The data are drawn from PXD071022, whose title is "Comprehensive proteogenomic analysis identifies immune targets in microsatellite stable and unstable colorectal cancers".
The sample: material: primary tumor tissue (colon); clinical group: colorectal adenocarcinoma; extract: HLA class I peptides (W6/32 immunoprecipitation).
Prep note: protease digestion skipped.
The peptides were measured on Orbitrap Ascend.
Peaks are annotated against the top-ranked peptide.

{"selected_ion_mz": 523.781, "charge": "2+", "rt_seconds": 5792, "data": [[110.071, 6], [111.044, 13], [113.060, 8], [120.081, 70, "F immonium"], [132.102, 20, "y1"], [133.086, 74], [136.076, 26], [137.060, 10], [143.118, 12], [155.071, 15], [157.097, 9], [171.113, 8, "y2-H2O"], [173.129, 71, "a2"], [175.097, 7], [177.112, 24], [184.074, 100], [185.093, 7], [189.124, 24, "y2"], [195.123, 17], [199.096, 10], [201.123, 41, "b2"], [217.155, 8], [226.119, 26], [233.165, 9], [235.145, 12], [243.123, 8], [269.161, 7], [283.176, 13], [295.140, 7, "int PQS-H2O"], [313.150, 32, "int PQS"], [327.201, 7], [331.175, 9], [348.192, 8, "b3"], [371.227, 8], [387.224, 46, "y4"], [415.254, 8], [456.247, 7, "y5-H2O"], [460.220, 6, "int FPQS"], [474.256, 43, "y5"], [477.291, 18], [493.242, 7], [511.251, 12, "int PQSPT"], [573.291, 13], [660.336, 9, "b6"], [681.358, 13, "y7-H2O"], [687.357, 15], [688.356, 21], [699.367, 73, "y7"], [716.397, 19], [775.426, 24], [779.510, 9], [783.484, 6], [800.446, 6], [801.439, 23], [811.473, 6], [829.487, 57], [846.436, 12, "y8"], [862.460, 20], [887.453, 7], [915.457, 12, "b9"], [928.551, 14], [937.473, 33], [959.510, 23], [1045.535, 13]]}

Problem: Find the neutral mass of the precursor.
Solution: By the relation M = (m/z − 1.00728) × 2, M is 1045.547 Da.

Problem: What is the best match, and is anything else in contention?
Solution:
1. SLFPQSPTGL	0.99